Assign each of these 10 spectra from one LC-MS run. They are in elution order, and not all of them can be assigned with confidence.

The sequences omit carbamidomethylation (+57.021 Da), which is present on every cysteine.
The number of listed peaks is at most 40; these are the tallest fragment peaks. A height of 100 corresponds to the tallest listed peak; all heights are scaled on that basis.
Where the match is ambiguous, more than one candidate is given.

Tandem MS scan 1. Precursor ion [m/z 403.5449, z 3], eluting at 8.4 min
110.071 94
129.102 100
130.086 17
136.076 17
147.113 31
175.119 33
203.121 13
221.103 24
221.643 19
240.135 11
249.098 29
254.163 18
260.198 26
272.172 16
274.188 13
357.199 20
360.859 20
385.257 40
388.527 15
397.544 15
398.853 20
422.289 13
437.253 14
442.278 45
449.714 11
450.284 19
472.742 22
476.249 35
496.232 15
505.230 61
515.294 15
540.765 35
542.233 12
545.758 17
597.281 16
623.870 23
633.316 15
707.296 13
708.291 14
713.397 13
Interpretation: AGHMVPTDKPR
Certainty: 55%
Fragment ions:
- 110.071: imm(H)
- 175.119: y1
- 357.199: y6++
- 360.859: y9+++
- 254.163: y2-H2O
- 272.172: y2
- 496.232: b5
- 515.294: y4
- 397.544: precursor-H2O+++
- 713.397: y6

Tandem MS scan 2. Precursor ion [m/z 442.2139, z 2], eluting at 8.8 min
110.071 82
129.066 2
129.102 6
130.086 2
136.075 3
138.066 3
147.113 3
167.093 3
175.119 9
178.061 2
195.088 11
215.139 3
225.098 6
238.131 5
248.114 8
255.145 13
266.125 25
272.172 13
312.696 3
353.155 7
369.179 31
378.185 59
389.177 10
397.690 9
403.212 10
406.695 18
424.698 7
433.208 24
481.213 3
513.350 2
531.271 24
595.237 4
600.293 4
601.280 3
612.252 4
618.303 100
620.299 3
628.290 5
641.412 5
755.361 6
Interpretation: AGHSQMPR
Certainty: 99%
Fragment ions:
- 618.303: y5
- 110.071: imm(H)
- 378.185: y6++
- 369.179: y6-H2O++
- 266.125: b3
- 531.271: y4
- 433.208: precursor-H2O++
- 406.695: y7++
- 272.172: y2
- 255.145: y2-NH3
- 195.088: GH internal
- 403.212: y3
- 397.690: y7-H2O++
- 175.119: y1
- 248.114: b3-H2O
- 353.155: b4
- 225.098: HS internal
- 755.361: y6
- 238.131: a3
- 612.252: b6
- 600.293: y5-H2O
- 167.093: GH-CO internal
- 481.213: b5
- 601.280: y5-NH3
- 129.066: b2

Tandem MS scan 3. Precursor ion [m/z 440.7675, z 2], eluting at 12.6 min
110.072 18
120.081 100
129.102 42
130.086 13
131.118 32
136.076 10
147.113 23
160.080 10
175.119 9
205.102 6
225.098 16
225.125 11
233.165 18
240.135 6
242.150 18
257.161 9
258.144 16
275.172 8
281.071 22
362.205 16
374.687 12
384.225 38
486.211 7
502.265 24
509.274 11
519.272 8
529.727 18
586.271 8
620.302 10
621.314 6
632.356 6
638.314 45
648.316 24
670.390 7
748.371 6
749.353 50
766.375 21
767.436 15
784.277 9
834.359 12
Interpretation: IPSHVLSK
Certainty: 65%
Fragment ions:
- 129.102: y1-H2O
- 384.225: y7++
- 147.113: y1
- 110.072: imm(H)
- 767.436: y7
- 130.086: y1-NH3
- 670.390: y6

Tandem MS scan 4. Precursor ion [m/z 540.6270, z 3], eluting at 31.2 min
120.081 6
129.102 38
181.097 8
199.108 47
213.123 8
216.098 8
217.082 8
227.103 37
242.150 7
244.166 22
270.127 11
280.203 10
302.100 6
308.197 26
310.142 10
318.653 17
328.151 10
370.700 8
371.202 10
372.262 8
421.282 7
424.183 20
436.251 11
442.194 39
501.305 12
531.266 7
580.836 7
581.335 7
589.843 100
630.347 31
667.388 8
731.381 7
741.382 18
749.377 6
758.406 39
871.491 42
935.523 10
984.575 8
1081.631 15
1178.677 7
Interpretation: [Delta:H(2)C(2)]-EATNPPIIQEEKPK
Certainty: 90%
Fragment ions:
- 589.843: y10++
- 199.108: a2
- 871.491: y7
- 442.194: b4
- 758.406: y6
- 129.102: y1-H2O
- 227.103: b2
- 630.347: y5
- 308.197: PPI internal
- 244.166: y2
- 424.183: b4-H2O
- 741.382: y6-NH3
- 1081.631: y9
- 501.305: y4
- 436.251: y7++
- 328.151: b3
- 310.142: b3-H2O
- 216.098: TN internal
- 984.575: y8
- 370.700: y6-H2O++
- 372.262: y3
- 581.335: y10-NH3++
- 1178.677: y10
- 421.282: PPII internal
- 580.836: y10-H2O++
- 242.150: y4-H2O++
- 731.381: b7-H2O
- 749.377: b7

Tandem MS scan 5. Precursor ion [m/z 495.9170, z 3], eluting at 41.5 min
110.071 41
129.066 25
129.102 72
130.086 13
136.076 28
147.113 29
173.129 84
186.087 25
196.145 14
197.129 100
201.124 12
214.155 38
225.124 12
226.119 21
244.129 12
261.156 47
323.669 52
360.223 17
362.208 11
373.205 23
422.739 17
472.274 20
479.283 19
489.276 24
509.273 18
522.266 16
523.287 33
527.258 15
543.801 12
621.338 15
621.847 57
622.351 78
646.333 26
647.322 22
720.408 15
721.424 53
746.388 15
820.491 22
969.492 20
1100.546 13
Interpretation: SIGQMTDLIHNEK
Certainty: 85%
Fragment ions:
- 173.129: a2
- 129.102: y1-H2O
- 110.071: imm(H)
- 147.113: y1
- 969.492: y8
- 527.258: y4
- 130.086: y1-NH3
- 1100.546: y9
- 201.124: b2

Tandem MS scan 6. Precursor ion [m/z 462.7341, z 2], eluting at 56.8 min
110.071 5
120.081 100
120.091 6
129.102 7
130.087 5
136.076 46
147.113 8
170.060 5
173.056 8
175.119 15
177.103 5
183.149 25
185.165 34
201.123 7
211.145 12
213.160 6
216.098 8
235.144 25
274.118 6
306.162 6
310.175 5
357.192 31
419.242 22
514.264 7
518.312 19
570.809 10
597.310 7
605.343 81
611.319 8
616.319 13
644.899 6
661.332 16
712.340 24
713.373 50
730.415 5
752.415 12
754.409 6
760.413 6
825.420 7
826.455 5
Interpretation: DGFSVLMR
Certainty: 99%
Fragment ions:
- 120.081: imm(F)
- 605.343: y5
- 419.242: y3
- 518.312: y4
- 175.119: y1
- 752.415: y6
- 173.056: b2
- 306.162: y2

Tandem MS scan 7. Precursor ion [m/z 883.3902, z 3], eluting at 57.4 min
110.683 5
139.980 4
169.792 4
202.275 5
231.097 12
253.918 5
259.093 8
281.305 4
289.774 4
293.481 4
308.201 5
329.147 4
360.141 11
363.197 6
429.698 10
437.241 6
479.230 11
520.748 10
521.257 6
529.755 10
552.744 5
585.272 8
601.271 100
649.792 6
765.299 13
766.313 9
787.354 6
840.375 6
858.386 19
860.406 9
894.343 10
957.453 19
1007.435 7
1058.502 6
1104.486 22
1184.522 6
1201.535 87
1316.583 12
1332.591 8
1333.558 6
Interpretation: PTVDDTSAAVTEEMPPLEGDDDTSR
Certainty: 90%
Fragment ions:
- 601.271: y11++
- 1201.535: y11
- 1104.486: y10
- 858.386: b9
- 957.453: b10
- 765.299: y7
- 1316.583: b13
- 231.097: TE internal
- 360.141: TEE internal
- 894.343: y8
- 259.093: EE internal
- 1332.591: y12
- 1007.435: y9
- 1184.522: y11-NH3
- 840.375: b9-H2O
- 437.241: PPLE internal
- 787.354: b8
- 363.197: y3
- 1058.502: b11
- 552.744: y10++

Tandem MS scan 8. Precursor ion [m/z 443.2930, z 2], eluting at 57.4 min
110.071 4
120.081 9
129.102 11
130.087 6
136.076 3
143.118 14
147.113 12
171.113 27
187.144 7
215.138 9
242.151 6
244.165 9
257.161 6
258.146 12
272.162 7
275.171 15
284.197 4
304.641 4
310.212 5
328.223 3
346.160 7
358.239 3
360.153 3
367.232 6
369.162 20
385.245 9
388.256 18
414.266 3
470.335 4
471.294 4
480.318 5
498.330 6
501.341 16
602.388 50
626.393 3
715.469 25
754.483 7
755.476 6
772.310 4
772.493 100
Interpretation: LGLTLLQK
Certainty: 99%
Fragment ions:
- 772.493: y7
- 602.388: y5
- 171.113: b2
- 715.469: y6
- 388.256: y3
- 501.341: y4
- 275.171: y2
- 143.118: a2
- 258.146: y2-NH3
- 147.113: y1
- 129.102: y1-H2O
- 385.245: b4
- 215.138: LT internal
- 187.144: LT-CO internal
- 754.483: y7-H2O
- 272.162: GLT internal
- 367.232: b4-H2O
- 498.330: b5
- 242.151: LQ internal
- 130.087: y1-NH3
- 257.161: y2-H2O
- 310.212: LTL-H2O internal
- 480.318: b5-H2O
- 470.335: a5
- 284.197: b3
- 328.223: LTL internal
- 358.239: y6++

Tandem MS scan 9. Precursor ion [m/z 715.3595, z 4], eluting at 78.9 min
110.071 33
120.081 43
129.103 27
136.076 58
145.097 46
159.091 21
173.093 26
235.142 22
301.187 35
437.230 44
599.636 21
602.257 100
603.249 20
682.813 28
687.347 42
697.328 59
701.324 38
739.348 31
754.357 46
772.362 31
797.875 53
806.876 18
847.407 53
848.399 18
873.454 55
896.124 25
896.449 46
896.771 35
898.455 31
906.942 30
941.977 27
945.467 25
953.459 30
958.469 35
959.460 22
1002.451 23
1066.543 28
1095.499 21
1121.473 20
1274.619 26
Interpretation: TATSLAEGLSLVVSPDSIHSVAPENEGR with a sodium ion in place of a proton (+21.982 Da) (unlocalised)
Certainty: 40%
Fragment ions:
- 697.328: y13-NH3++
- 797.875: y15++
- 847.407: y16++
- 754.357: y14++
- 145.097: a2
- 701.324: y6
- 958.469: y9
- 110.071: imm(H)
- 772.362: y7
- 953.459: b10
- 1066.543: b11
- 941.977: b19-H2O++
- 173.093: b2
- 896.124: y26+++
- 1095.499: y10
- 848.399: b9-H2O

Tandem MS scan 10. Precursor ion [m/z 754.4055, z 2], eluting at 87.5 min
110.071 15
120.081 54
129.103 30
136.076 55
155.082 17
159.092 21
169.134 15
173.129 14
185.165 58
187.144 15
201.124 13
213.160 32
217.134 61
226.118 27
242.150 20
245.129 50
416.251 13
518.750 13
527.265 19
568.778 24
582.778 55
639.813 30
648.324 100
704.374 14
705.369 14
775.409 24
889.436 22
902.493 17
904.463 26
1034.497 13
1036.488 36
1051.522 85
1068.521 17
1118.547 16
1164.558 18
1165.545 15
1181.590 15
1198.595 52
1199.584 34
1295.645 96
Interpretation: VLPFFERPDFQL
Certainty: 85%
Fragment ions:
- 648.324: y10++
- 1295.645: y10
- 1051.522: y8
- 217.134: PF-CO internal
- 185.165: a2
- 120.081: imm(F)
- 1198.595: y9
- 245.129: PF internal
- 213.160: b2
- 639.813: y10-NH3++
- 904.463: y7
- 775.409: y6
- 242.150: y2-H2O
- 1034.497: y8-NH3

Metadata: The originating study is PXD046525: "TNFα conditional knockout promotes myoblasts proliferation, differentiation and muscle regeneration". Derived from Mus musculus. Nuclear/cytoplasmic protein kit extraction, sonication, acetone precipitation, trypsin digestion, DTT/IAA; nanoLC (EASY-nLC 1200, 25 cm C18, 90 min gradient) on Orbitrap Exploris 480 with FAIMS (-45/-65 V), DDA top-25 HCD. The sample: material: primary myoblasts; genotype: floxed control (Tnf flox); time: 2 days differentiation; extract: cytoplasmic protein fraction. The protein sample was treated with trypsin for digestion. MS/MS on Orbitrap Exploris 480, fragmentation by HCD.